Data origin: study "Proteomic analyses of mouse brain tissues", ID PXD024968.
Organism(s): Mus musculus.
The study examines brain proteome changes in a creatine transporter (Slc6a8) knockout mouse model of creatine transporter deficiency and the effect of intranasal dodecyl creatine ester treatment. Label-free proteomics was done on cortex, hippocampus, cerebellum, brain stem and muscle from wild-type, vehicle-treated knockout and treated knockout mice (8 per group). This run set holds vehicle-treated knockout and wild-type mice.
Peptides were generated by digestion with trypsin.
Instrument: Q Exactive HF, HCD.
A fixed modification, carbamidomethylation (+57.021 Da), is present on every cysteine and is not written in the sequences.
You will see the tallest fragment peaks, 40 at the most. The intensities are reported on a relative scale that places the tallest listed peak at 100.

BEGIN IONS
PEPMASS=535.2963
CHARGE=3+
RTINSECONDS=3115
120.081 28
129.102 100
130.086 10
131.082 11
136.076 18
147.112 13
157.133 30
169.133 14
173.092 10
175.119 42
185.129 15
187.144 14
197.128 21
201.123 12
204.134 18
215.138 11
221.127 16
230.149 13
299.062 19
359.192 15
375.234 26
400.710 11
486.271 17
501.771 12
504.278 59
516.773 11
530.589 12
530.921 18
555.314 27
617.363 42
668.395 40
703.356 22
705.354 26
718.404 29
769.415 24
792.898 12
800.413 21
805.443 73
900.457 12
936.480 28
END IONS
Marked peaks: {"y1+": 175.119, "y3+": 375.234, "y4+": 504.278, "y5+": 617.363, "y6+": 718.404, "y7+": 805.443, "y8+": 936.480, "b2+": 230.149, "b3+": 359.192, "b5+": 555.314, "b6+": 668.395, "y4-H2O+": 486.271, "y9-NH3++": 516.773, "PV-CO internal": 169.133, "TL-CO internal": 187.144, "PV internal": 197.128, "TV internal": 201.123, "TL internal": 215.138}
Possible sequences:
* TKEPVIMSTLETVR (very strong)
Modifications: none; Elemental formula: C69H122N18O23S; Bonds covered: 10 of 13; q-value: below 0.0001; Protein: Dystrophin (Dmd, P11531); Precursor neutral mass: 1602.867 Da